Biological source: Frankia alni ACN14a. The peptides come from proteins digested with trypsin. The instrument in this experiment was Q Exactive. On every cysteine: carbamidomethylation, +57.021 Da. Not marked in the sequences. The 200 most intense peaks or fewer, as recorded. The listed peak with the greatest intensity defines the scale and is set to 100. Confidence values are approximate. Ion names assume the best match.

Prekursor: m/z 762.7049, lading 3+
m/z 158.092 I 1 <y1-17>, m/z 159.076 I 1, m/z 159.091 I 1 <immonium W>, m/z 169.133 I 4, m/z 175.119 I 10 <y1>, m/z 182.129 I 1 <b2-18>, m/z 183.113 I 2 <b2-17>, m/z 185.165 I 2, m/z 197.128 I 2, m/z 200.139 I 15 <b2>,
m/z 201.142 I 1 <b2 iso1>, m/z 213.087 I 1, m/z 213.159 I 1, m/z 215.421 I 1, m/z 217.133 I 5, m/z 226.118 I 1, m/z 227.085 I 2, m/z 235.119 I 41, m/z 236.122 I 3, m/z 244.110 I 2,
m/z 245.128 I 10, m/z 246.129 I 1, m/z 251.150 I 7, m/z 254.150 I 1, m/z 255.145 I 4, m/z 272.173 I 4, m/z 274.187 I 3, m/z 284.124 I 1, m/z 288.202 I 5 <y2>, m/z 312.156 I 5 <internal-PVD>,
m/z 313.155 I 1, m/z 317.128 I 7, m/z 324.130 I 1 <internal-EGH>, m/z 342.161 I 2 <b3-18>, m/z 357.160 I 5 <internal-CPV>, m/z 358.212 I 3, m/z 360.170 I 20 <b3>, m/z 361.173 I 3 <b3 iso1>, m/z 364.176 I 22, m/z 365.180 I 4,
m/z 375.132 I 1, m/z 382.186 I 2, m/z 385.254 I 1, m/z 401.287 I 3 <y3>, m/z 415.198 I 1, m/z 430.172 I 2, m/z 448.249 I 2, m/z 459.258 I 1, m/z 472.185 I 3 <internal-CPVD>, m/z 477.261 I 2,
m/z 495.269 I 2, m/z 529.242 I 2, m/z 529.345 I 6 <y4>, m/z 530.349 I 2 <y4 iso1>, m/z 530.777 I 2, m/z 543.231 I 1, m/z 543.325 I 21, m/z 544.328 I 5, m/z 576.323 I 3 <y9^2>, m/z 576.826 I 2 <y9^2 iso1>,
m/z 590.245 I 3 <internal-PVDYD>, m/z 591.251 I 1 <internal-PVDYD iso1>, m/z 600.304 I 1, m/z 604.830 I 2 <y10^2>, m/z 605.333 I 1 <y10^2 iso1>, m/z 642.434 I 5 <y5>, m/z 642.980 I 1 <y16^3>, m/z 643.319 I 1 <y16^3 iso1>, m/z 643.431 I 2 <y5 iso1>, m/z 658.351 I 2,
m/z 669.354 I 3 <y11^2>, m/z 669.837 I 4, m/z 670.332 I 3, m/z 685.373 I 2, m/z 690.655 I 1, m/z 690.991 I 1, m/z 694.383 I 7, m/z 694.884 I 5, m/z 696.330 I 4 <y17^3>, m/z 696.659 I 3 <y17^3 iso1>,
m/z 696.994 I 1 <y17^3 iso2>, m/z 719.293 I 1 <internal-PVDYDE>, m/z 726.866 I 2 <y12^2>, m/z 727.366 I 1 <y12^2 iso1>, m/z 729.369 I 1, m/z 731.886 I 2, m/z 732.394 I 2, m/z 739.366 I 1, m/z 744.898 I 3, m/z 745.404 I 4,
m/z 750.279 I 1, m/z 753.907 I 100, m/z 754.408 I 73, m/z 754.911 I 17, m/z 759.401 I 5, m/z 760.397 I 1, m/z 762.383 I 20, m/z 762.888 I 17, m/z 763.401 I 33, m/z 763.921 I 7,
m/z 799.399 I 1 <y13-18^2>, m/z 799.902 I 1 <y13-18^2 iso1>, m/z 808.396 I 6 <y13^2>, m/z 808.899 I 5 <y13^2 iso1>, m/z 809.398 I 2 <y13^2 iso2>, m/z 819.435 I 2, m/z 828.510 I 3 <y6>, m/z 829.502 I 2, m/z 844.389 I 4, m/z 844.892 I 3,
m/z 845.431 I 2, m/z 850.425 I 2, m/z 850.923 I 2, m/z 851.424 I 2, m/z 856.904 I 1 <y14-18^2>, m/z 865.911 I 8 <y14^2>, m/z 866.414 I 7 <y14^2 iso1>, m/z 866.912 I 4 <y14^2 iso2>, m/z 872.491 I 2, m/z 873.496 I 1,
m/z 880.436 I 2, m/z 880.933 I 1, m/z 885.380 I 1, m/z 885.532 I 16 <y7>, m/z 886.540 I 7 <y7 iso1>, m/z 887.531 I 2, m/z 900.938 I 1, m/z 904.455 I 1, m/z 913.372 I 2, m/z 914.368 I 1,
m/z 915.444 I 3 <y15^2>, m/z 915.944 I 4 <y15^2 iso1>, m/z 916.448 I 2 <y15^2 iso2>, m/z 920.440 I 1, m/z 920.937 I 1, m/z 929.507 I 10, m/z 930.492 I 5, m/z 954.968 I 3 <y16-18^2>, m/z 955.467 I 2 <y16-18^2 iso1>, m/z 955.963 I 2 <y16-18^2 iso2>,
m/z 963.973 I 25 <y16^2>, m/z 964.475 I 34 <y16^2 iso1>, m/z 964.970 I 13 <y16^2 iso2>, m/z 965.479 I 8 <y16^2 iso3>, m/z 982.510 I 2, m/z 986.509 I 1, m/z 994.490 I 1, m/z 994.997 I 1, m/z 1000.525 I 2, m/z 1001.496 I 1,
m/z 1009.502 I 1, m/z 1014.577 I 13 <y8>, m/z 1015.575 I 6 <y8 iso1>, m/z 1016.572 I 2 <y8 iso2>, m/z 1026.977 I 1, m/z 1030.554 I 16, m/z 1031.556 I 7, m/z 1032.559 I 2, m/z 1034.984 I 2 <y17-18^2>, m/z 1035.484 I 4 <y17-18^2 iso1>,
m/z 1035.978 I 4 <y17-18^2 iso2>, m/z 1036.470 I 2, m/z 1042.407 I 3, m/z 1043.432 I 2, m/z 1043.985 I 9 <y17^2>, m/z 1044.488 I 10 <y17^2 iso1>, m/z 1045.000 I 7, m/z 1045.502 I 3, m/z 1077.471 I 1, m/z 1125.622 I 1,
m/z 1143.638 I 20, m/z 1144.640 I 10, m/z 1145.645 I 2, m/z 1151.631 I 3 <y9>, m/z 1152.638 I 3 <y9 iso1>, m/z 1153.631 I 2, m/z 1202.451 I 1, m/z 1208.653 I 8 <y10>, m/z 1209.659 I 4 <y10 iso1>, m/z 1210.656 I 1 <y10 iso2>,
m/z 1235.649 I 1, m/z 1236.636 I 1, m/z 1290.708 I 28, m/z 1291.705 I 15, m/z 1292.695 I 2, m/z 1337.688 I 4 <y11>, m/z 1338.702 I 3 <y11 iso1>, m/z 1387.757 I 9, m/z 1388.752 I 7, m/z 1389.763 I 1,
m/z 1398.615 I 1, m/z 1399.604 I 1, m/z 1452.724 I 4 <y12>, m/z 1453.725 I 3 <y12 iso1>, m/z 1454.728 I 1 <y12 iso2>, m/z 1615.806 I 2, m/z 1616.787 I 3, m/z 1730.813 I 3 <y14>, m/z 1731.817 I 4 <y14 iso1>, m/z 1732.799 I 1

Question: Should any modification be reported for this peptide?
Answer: No modification to report.

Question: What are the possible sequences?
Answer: AKCPVDYDEGHEGWIQILR
Reliability: very strong, 99%